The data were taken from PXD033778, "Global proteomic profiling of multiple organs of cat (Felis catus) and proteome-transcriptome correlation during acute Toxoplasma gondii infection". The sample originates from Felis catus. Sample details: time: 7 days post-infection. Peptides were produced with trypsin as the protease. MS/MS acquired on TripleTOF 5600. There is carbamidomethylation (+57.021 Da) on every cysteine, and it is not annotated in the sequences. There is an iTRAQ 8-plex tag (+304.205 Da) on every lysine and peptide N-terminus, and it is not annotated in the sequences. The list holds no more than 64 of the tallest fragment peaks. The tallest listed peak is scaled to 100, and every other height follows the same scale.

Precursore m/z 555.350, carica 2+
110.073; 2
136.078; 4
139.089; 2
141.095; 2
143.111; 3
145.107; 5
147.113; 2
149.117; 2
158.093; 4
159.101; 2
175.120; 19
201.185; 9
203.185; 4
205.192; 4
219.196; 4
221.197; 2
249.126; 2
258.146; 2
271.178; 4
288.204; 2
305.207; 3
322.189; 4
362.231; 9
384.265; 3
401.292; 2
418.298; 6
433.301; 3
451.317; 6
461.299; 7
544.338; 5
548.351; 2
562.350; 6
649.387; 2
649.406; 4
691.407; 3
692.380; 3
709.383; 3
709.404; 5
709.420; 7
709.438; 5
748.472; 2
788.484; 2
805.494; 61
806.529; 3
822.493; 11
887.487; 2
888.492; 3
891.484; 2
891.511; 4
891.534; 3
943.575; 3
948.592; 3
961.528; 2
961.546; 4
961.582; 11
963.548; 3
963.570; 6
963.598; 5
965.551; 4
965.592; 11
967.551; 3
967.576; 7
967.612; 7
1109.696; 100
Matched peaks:
y1-NH3	158.093
y1	175.120
y2-NH3	271.178
y2	288.204
b1	362.231
y3-NH3	384.265
y3	401.292
a2	433.301
b2	461.299
b3-H2O	544.338
y4	548.351
b3	562.350
y5	649.406
b4-H2O	691.407
b4	709.420
y6	748.472
b5	822.493
precursor	1109.696
Rank 1: GVTFLLR (confidence 99%)
Monoisotopic mass: 1108.6911 Da
Cleavages seen: 6 of 6
Protein match: Ig-like domain-containing protein (A1BG, A0ABI8APP3)
Position in protein: 148-154